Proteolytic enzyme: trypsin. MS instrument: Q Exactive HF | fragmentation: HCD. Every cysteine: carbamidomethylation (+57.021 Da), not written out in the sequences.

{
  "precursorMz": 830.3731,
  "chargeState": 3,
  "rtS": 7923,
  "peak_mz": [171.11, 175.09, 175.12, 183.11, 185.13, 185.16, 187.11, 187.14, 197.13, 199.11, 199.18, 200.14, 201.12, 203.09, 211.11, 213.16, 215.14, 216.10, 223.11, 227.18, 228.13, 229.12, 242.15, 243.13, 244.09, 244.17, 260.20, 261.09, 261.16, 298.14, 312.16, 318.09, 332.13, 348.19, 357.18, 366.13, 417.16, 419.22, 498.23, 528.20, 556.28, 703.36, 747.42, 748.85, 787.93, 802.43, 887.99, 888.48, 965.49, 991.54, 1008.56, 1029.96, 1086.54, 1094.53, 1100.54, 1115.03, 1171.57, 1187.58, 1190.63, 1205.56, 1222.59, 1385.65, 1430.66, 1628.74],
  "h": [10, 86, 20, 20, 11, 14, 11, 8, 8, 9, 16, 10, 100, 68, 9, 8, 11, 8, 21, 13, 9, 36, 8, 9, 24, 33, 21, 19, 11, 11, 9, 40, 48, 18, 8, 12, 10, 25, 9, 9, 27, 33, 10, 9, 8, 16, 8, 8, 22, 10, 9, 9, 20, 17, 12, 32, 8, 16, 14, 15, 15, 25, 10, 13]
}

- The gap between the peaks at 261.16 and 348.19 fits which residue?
  gap=87.03; residue=serine (S); residue mass=87.03

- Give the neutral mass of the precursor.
  2488.097 Da, which is the difference m/z − 1.00728 multiplied by 3.

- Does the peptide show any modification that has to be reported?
  Negative.

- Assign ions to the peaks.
  261.16	y2 +NK
348.19	y3 +S
419.22	y4 +A
556.28	y5 +H
703.36	y6 +F
802.43	y7 +V
965.49	y8 +Y
1094.53	y9 +E
1222.59	y10 +Q
1385.65	y11 +Y
1628.74	y13 +DQ
1029.96	y17^2
203.09	b2 +AM
332.13	b3 +E
1205.56	y10-NH3
748.85	y12-NH3^2
175.09	a2
318.09	internal SDD
357.18	internal IDQ
417.16	internal VSDD

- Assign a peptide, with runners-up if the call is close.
  AMEVSDDIDQYQEYVFHASNK (very high)

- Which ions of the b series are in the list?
  b2 and b3.

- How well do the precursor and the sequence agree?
  The error is +4.9 ppm, given a calculated m/z of 830.3690.